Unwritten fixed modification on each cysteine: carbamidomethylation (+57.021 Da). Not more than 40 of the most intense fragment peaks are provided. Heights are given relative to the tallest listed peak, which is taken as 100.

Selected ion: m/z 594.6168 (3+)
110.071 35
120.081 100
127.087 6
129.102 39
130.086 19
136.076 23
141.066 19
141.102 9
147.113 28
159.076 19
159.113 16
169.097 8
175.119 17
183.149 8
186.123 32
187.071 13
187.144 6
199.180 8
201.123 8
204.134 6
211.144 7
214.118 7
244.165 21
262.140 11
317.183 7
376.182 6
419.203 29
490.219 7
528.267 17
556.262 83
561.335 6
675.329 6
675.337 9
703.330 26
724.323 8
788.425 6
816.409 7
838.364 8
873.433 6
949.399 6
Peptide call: RFDHFLQNSFNNDK [confident, 99%]
Modified residues: none
Formula: C79H112N24O24
Mass error: +0.2 ppm
Share of listed intensity explained: 62%
Bonds covered: 10 of 13
Precursor neutral mass: 1780.829 Da
Termini: one end was not made by the enzyme
Peak identities:
120.081: immonium F
556.262: b4+
129.102: y1-H2O+
110.071: immonium H
419.203: b3+
147.113: y1+
703.330: b5+
130.086: y1-NH3+
528.267: a4+
262.140: y2+
675.337: a5+
724.323: y6+
838.364: y7+
490.219: y4+
816.409: b6+
376.182: y3+
949.399: y8-NH3+

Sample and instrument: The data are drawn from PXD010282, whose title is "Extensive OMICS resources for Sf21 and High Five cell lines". Species in the dataset: Spodoptera frugiperda and Trichoplusia ni. The sample: strain: Sf21; material: cells; extract: tryptic peptides, high pH reversed-phase prefractionated; method: MaxQuant Andromeda peak list, HCD FTMS. The digestion used trypsin. Fragments with a clear isotope pattern were recalculated as singly charged ions.